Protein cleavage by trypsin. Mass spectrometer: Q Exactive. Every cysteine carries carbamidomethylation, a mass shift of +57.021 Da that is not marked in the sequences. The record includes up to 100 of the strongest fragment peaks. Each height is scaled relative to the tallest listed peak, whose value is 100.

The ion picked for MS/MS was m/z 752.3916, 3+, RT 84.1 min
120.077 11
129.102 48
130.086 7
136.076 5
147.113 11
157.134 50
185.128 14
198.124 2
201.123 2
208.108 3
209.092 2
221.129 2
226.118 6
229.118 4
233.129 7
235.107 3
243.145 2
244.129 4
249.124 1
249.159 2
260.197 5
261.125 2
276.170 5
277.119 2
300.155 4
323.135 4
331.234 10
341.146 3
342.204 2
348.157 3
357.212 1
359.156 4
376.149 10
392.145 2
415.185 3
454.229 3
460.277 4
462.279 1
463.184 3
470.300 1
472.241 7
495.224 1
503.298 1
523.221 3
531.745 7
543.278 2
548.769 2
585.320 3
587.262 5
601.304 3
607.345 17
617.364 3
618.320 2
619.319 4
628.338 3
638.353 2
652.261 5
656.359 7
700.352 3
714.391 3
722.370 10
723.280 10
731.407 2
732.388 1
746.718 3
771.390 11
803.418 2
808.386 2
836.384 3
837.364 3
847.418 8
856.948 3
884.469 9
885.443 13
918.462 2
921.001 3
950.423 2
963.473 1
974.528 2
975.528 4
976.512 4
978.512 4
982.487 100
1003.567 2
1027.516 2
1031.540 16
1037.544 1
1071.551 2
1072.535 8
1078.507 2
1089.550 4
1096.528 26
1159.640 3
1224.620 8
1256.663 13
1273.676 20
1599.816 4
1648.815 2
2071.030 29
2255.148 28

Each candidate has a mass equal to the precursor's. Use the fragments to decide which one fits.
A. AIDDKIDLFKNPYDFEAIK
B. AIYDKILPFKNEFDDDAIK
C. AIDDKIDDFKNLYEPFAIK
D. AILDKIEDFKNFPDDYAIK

Option: A; peptide: AIDDKIDLFKNPYDFEAIK.

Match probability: 99%
Fragment matches: y1 +K at 147.113, y2 +I at 260.197, y3 +A at 331.234, y4 +E at 460.277, y5 +F at 607.345, y6 +D at 722.370, y7 +Y at 885.443, y8 +P at 982.487, y9 +N at 1096.528, y9++ at 548.769, y10 +K at 1224.620, y13 +DLF at 1599.816, y14++ +I at 856.948, y15++ +K at 921.001, y16++ +D at 978.512, y17 +D at 2071.030, b2 +AI at 185.128, b3 +D at 300.155, b4 +D at 415.185, b5 +K at 543.278, b6 +I at 656.359, b7 +D at 771.390, b8 +L at 884.469, b9 +F at 1031.540, b10 +K at 1159.640, b11 +N at 1273.676, b14 +PYD at 1648.815, y1-H2O at 129.102, y1-NH3 at 130.086, y9-H2O at 1078.507, y17-NH3++ at 1027.516, b6-H2O at 638.353, b11-NH3 at 1256.663, b11-H2O++ at 628.338, a2 at 157.134, precursor-NH3+++ at 746.718, precursor at 2255.148, int(ID-CO) at 201.123, int(ID) at 229.118, int(PY-CO) at 233.129, int(KN) at 243.145, int(DK) at 244.129, int(FE-CO) at 249.124, int(PY) at 261.125, int(FK) at 276.170, int(FE) at 277.119, int(IDL) at 342.204, int(FEA) at 348.157, int(DKI) at 357.212, int(DDK) at 359.156, int(PYD) at 376.149, int(DFE) at 392.145, int(DFEA) at 463.184, int(KIDL) at 470.300, int(IDDK) at 472.241, int(LFKN) at 503.298, int(PYDF) at 523.221, int(PYDFE) at 652.261, immonium Y at 136.076